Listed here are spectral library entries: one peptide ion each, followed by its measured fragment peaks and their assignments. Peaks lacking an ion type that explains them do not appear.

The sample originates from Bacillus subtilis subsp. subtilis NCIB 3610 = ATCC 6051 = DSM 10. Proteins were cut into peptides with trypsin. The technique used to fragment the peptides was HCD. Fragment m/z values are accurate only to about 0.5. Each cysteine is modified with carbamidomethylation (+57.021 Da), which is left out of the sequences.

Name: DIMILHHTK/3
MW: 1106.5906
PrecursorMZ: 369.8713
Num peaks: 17
201.14 100 a2
229.12 8 b2
237.17 6 b4++
248.19 8 y2
261.73 8 y4++
318.43 10 y5++
367.12 14 y3-H2O
374.86 12 y6++
385.17 25 y3
386.19 5 y3 13C
440.41 17 y7++
504.25 7 y4-H2O
522.20 17 y4
523.19 5 y4 13C
635.29 29 y5
636.33 9 y5 13C
748.32 8 y6
Chance of being right: 99%

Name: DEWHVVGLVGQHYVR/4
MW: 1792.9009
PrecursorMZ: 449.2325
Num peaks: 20
217.15 65 a2
245.07 19 b2
287.83 38 y4++
380.40 77 y6++
429.96 100 y7++
437.24 41 y3
455.46 62 y12+++
486.46 33 y8++
515.01 94 y9++
517.58 54 y13+++
564.56 47 y10++
568.17 24 b4
574.22 45 y4
575.22 12 y4 13C
614.07 32 y11++
667.24 17 b5
702.22 12 y5
759.30 66 y6
760.27 19 y6 13C
858.40 24 y7
Chance of being right: 99%